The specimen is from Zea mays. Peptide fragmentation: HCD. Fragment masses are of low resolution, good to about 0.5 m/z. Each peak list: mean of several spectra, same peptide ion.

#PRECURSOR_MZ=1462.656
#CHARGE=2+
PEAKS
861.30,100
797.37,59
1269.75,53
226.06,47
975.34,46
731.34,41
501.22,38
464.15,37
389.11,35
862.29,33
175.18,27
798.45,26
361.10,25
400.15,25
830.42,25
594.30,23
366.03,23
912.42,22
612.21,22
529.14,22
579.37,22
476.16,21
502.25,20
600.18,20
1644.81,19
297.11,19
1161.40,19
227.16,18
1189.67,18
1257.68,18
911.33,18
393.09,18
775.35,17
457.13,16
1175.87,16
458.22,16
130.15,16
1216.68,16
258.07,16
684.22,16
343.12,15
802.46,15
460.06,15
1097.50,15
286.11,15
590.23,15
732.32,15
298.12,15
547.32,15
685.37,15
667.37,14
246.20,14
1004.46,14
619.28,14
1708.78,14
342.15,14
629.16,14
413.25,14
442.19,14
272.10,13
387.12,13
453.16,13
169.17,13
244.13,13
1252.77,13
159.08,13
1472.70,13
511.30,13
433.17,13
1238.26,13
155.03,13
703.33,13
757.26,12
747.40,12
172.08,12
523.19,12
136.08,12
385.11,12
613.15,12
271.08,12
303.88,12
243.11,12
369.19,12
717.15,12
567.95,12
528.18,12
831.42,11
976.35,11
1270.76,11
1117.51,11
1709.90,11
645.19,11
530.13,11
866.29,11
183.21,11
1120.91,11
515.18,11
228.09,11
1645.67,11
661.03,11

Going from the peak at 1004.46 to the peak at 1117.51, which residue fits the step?
The gap is 113.05, which matches leucine or isoleucine (L/I), residue mass 113.08.

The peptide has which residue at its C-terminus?
Arginine [R].

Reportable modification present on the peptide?
Yes, it carries oxidation on M25.

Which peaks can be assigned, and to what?
175.18 (y1 +R) | 246.20 (y2 +A) | 393.09 (y3 +M(ox)) | 464.15 (y4 +A) | 861.30 (y8) | 975.34 (y9 +N) | 1161.40 (y10 +W) | 1708.78 (y15) | 1269.75 (y24^2) | 387.12 (b3 +EWA) | 612.21 (b6 +PGA) | 775.35 (b7 +Y) | 1004.46 (b10 +SAA) | 1117.51 (b11 +L) | 523.19 (b5-H2O) | 757.26 (b7-H2O) | 136.08 (immonium Y) | 159.08 (immonium W) | 1709.90 (y15 iso1)

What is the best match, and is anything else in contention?
EWAPGAYSAALVGDFNNWNPNADAM(ox)AR (prob. 99%)

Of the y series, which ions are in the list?
y1, y2, y3, y4, y8, y9, y10, y15 and y24.